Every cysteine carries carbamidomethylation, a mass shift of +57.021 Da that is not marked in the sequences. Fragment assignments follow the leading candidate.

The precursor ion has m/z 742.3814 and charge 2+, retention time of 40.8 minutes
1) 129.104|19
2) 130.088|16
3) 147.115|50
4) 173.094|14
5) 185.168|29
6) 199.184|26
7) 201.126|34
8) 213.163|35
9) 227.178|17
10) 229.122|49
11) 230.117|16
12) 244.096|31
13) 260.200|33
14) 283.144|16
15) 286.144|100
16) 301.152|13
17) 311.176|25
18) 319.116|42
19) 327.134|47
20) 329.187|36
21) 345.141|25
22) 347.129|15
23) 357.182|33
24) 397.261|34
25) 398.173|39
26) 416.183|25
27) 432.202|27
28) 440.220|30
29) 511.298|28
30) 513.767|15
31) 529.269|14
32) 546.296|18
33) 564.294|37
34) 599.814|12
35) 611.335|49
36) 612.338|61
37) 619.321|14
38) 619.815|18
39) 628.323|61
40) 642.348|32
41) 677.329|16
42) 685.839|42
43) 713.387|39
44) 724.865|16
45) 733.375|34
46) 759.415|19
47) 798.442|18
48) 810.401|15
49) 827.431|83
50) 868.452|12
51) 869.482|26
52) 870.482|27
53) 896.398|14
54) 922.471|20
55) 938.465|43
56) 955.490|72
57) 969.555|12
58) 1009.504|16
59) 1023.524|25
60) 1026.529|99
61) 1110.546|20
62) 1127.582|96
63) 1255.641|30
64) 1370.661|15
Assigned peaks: 147.115 = y1 +K; 260.200 = y2 +I; 397.261 = y3 +H; 642.348 = y5 +MN; 713.387 = y6 +A; 827.431 = y7 +N; 955.490 = y8 +Q; 1026.529 = y9 +A; 513.767 = y9^2; 1127.582 = y10 +T; 564.294 = y10^2; 599.814 = y11^2 +A; 1255.641 = y12 +G; 628.323 = y12^2; 1370.661 = y13 +D; 685.839 = y13^2; 229.122 = b2 +ID; 286.144 = b3 +G; 357.182 = b4 +A; 529.269 = b6 +TA; 129.104 = y1-H2O; 130.088 = y1-NH3; 810.401 = y7-NH3; 938.465 = y8-NH3; 1009.504 = y9-NH3; 1110.546 = y10-NH3; 619.321 = y12-H2O^2; 619.815 = y12-NH3^2; 677.329 = y13-NH3^2; 440.220 = b5-H2O; 201.126 = a2; 329.187 = a4; 733.375 = prec-H2O^2; 173.094 = internal-AT; 230.117 = internal-GAT; 244.096 = internal-DGA; 283.144 = internal-TAQ-H2O; 301.152 = internal-TAQ
Candidates, best first:
#1 IDGATAQNAMNHIK	99%
Theoretical neutral mass: 1482.7249 Da
Mass error: +15.7 ppm
Bonds covered: 12 of 13
Measured neutral mass: 1482.748 Da

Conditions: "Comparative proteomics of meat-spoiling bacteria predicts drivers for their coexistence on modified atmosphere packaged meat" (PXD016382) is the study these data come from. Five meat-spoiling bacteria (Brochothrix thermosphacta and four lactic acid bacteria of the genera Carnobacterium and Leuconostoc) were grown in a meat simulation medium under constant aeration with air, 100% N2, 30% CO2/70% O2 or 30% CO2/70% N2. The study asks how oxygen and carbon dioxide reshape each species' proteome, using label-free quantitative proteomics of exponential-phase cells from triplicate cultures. Sample conditions: material: bacterial cells; medium: meat simulation medium; time: exponential growth phase. The protein sample was treated with trypsin for digestion. Fragment spectra were generated by HCD and measured on Q Exactive HF-X.